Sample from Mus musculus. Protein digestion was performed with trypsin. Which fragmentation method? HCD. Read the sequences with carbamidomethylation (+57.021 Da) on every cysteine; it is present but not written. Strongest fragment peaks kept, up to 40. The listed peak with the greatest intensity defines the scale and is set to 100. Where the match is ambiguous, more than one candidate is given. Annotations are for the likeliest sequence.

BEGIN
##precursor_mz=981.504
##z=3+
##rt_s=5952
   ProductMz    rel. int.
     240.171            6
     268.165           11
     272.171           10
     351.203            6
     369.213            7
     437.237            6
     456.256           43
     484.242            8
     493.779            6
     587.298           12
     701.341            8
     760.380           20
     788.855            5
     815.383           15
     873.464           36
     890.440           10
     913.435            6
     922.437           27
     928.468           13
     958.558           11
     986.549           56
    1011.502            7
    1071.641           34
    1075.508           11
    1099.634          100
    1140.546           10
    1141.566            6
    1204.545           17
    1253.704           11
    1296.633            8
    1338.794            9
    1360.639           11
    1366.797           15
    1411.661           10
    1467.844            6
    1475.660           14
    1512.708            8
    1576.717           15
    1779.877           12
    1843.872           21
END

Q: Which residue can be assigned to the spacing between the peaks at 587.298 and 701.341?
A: The step is 114.043; asparagine (N) has residue mass 114.043 and matches it.

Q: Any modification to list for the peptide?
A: Yes, the peptide carries deamidation on N14 and oxidation on M18.

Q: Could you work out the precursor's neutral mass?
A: Subtract 1.00728 from the m/z and multiply the result by 3: 2941.490 Da.

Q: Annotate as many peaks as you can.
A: {"y2+ +PR": 272.171, "y4+ +PS": 456.256, "y5+ +M": 587.298, "y6+ +N": 701.341, "y7+ +N": 815.383, "y8+ +L": 928.468, "y9+ +M(ox)": 1075.508, "y10+ +E": 1204.545, "y12+ +GV": 1360.639, "y13+ +N(deam)": 1475.660, "y14+ +T": 1576.717, "y14++": 788.855, "y17+ +PGI": 1843.872, "y17++": 922.437, "b6+": 760.380, "b7+ +L": 873.464, "b7++": 437.237, "b8+ +I": 986.549, "b8++": 493.779, "b9+ +I": 1099.634, "b11+ +PG": 1253.704, "b12+ +I": 1366.797, "b13+ +T": 1467.844, "y9-CH4SO+": 1011.502, "y10-CH4SO+": 1140.546, "y12-CH4SO+": 1296.633, "y13-CH4SO+": 1411.661, "y14-CH4SO+": 1512.708, "y17-CH4SO+": 1779.877, "y17-CH4SO++": 890.440, "y17-H2O++": 913.435, "a8+": 958.558, "a9+": 1071.641, "a12+": 1338.794, "int. IPG": 268.165, "int. PGIT": 369.213, "int. PGITN(deam)": 484.242}

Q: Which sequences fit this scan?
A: RVPFMELIIPGITN(deam)GVEM(ox)LNNMPSPR [almost certain]

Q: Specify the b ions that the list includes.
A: b6, b7, b8, b9, b11, b12 and b13.

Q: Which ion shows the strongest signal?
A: mz=1099.634; ion=b9+; description=the first 9 residues (RVPFMELII), charge 1+

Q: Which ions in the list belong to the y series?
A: y2, y4, y5, y6, y7, y8, y9, y10, y12, y13, y14 and y17.